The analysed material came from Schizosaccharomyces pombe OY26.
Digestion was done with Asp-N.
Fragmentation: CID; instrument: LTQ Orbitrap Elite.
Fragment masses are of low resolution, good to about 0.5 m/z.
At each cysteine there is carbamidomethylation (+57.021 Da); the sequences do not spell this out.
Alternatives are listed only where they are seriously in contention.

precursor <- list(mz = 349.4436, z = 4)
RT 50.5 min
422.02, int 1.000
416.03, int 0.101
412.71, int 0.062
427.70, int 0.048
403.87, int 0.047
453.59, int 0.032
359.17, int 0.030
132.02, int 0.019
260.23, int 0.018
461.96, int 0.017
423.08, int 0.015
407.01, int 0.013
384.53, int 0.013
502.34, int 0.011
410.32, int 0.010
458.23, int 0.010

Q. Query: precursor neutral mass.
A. It comes to 1393.745 Da, via (m/z − 1.00728) × 4.

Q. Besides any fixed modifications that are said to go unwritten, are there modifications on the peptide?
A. No.

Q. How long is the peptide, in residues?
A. 12 residues long.

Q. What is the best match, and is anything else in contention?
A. DKDGKYVSKELI
Chance of being right: 0.99

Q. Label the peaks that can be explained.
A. 359.17 [b3]; 403.87 [b7^2]; 416.03 [b4]; 422.02 [b11^3]